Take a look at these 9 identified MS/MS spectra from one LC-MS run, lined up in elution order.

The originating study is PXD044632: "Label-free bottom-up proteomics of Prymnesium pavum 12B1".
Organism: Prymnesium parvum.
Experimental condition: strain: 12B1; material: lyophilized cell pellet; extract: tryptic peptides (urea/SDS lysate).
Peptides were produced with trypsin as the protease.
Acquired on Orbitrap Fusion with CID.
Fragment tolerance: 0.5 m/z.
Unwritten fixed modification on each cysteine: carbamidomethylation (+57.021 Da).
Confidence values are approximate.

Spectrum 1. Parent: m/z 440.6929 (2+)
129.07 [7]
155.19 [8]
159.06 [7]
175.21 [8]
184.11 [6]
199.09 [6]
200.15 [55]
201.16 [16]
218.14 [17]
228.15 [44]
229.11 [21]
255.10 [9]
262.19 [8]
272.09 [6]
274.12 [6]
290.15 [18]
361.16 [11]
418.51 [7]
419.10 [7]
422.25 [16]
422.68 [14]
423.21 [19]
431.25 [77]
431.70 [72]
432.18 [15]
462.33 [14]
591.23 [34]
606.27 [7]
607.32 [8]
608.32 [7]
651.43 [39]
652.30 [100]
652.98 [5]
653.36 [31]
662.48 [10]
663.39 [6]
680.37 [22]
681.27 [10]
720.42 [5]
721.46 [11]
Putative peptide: CEETSVR, probability 99%
Peaks accounted for: 175.21 [y1]; 262.19 [a2]; 272.09 [b2-H2O]; 274.12 [y2]; 290.15 [b2]; 361.16 [y3]; 419.10 [b3]; 431.25 [precursor-H2O++]; 462.33 [y4]; 591.23 [y5]; 607.32 [b5]; 720.42 [y6]

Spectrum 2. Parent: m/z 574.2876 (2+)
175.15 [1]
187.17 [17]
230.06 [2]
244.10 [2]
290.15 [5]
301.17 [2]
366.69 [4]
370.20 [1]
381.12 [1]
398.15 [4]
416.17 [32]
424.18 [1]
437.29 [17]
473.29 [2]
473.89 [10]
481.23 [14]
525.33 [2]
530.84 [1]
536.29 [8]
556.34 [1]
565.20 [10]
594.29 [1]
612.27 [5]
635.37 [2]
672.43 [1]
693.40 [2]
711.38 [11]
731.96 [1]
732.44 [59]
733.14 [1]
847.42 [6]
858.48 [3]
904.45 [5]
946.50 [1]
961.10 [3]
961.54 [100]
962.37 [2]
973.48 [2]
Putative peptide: SVGGDPVVFDR, probability 99%
Peaks accounted for: 175.15 [y1]; 187.17 [b2]; 244.10 [b3]; 290.15 [y2]; 301.17 [b4]; 366.69 [y6++]; 398.15 [b5-H2O]; 416.17 [b5]; 437.29 [y3]; 481.23 [y9++]; 536.29 [y4]; 565.20 [precursor-H2O++]; 594.29 [b7-H2O]; 612.27 [b7]; 635.37 [y5]; 693.40 [b8-H2O]; 711.38 [b8]; 732.44 [y6]; 847.42 [y7]; 858.48 [b9]; 904.45 [y8]; 961.54 [y9]; 962.37 [y9 M+1]; 973.48 [b10]

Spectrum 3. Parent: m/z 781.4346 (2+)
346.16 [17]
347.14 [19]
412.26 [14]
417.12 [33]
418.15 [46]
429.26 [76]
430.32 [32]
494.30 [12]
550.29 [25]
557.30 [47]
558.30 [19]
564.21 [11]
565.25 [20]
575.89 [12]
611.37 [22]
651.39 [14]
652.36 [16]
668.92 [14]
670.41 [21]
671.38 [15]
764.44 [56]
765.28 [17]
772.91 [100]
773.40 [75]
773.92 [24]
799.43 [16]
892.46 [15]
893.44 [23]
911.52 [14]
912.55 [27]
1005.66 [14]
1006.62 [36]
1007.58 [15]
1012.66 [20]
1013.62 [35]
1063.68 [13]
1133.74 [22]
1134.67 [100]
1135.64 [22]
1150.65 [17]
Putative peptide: LLDAHTIQIGAPANK, probability 90%
Peaks accounted for: 412.26 [y4-NH3]; 429.26 [y4]; 550.29 [b5]; 557.30 [y6]; 558.30 [y6 M+1]; 651.39 [b6]; 652.36 [y7-H2O]; 670.41 [y7]; 764.44 [b7]; 765.28 [b7 M+1]; 772.91 [precursor-H2O++]; 773.40 [precursor-NH3++]; 892.46 [b8]; 911.52 [y9]; 1005.66 [b9]; 1012.66 [y10]; 1133.74 [b11]

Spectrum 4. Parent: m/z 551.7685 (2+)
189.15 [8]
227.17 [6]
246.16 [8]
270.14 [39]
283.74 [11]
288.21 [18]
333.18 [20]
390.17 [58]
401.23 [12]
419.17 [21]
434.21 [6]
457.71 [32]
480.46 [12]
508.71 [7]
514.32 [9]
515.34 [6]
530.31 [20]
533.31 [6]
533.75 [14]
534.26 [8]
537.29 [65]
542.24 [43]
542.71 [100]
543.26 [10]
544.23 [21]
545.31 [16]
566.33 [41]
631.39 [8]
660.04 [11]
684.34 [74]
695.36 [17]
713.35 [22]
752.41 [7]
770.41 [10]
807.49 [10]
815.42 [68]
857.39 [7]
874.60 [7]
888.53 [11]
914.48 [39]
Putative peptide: STVMFFGSAR, probability 99%
Peaks accounted for: 189.15 [b2]; 246.16 [y2]; 270.14 [b3-H2O]; 288.21 [b3]; 333.18 [y3]; 390.17 [y4]; 401.23 [b4-H2O]; 419.17 [b4]; 457.71 [y8++]; 537.29 [y5]; 542.71 [precursor-H2O++]; 566.33 [b5]; 684.34 [y6]; 695.36 [b6-H2O]; 713.35 [b6]; 752.41 [b7-H2O]; 770.41 [b7]; 815.42 [y7]; 857.39 [b8]; 914.48 [y8]

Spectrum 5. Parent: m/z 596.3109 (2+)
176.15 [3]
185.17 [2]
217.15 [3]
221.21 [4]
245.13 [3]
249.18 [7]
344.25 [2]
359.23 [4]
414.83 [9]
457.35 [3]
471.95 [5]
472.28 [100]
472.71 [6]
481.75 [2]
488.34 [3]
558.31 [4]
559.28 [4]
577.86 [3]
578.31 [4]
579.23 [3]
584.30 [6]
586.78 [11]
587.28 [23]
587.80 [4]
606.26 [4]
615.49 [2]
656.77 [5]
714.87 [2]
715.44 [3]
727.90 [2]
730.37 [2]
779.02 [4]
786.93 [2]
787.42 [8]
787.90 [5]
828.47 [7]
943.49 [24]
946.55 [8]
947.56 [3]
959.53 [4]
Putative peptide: FTPMQVEALR, probability 99%
Peaks accounted for: 221.21 [a2]; 249.18 [b2]; 359.23 [y3]; 414.83 [y7-H2O++]; 472.28 [y8++]; 488.34 [y4]; 715.44 [y6]; 828.47 [y7-H2O]; 943.49 [y8]

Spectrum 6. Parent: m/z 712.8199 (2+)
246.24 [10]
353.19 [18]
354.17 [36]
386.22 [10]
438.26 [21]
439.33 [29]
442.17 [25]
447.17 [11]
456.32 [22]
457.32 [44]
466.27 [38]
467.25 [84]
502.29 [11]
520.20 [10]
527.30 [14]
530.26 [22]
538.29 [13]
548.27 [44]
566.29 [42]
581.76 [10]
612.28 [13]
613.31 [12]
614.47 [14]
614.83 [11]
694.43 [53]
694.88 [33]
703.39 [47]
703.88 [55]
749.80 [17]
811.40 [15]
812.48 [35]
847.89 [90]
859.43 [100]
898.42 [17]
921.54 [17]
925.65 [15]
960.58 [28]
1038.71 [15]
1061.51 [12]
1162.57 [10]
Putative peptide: DFTTTPTGFM[Oxidation]YK, probability 90%
Peaks accounted for: 439.33 [y3-H2O]; 447.17 [b4-H2O]; 457.32 [y3]; 538.29 [a5]; 548.27 [b5-H2O]; 566.29 [b5]; 581.76 [y10++]; 703.88 [precursor-H2O++]; 859.43 [y7]; 960.58 [y8]; 1061.51 [y9]; 1162.57 [y10]

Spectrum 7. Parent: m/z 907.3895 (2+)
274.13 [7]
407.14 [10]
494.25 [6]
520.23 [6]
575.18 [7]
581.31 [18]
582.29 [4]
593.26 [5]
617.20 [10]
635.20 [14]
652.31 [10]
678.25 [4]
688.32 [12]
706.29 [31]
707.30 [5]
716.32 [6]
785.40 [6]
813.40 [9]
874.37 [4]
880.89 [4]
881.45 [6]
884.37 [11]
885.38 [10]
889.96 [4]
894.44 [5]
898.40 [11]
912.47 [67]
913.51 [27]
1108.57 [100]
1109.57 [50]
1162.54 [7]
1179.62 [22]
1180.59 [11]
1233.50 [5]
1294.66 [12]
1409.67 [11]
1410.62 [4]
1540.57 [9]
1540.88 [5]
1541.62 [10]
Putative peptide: LCMDDAPVPYASSMEK, probability 99%
Peaks accounted for: 274.13 [b2]; 407.14 [y3]; 494.25 [y4]; 520.23 [b4]; 581.31 [y5]; 582.29 [y5 M+1]; 617.20 [b5-H2O]; 635.20 [b5]; 652.31 [y6]; 678.25 [a6]; 688.32 [b6-H2O]; 706.29 [b6]; 707.30 [b6 M+1]; 785.40 [b7-H2O]; 874.37 [a8]; 884.37 [b8-H2O]; 894.44 [y8-H2O]; 898.40 [precursor-H2O++]; 912.47 [y8]; 913.51 [y8 M+1]; 1108.57 [y10]; 1109.57 [y10 M+1]; 1179.62 [y11]; 1180.59 [y11 M+1]; 1233.50 [b11]; 1294.66 [y12]; 1409.67 [y13]; 1410.62 [y13 M+1]; 1540.57 [y14]

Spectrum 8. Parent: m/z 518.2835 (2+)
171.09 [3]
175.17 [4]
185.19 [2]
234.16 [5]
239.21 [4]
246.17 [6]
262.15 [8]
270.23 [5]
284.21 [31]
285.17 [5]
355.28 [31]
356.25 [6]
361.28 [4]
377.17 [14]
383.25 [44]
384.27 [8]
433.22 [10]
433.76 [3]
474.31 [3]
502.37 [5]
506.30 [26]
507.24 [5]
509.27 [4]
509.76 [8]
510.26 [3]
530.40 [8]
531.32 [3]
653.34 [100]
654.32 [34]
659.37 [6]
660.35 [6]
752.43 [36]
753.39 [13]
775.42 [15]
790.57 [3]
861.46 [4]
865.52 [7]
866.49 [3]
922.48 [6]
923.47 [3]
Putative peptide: LGLVFEMAR, probability 99%
Peaks accounted for: 171.09 [b2]; 175.17 [y1]; 246.17 [y2]; 284.21 [b3]; 355.28 [a4]; 377.17 [y3]; 383.25 [b4]; 384.27 [b4 M+1]; 433.22 [y7++]; 502.37 [a5]; 506.30 [y4]; 507.24 [y4 M+1]; 509.27 [precursor-H2O++]; 530.40 [b5]; 531.32 [b5 M+1]; 653.34 [y5]; 654.32 [y5 M+1]; 659.37 [b6]; 752.43 [y6]; 753.39 [y6 M+1]; 790.57 [b7]; 861.46 [b8]; 865.52 [y7]; 866.49 [y7 M+1]; 922.48 [y8]; 923.47 [y8 M+1]

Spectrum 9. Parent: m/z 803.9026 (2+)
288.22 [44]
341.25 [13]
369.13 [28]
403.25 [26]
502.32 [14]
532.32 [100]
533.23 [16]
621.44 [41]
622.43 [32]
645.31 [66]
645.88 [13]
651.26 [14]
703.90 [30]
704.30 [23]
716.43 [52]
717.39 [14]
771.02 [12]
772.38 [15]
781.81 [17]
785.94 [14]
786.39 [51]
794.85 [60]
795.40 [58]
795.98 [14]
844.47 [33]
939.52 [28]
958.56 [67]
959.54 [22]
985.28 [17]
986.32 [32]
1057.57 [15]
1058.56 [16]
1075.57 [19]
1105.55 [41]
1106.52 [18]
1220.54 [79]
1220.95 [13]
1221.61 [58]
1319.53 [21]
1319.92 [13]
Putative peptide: VTSVDFNQAIEDLR, probability 99%
Peaks accounted for: 288.22 [y2 or b3]; 369.13 [b4-H2O]; 403.25 [y3]; 502.32 [b5]; 532.32 [y4]; 533.23 [y4 M+1]; 645.31 [y5]; 703.90 [y12++]; 716.43 [y6]; 717.39 [y6 M+1]; 794.85 [precursor-H2O++]; 844.47 [y7]; 958.56 [y8]; 959.54 [y8 M+1]; 1057.57 [b10-H2O]; 1058.56 [b10-NH3]; 1075.57 [b10]; 1105.55 [y9]; 1106.52 [y9 M+1]; 1220.54 [y10]; 1319.53 [y11 or b12]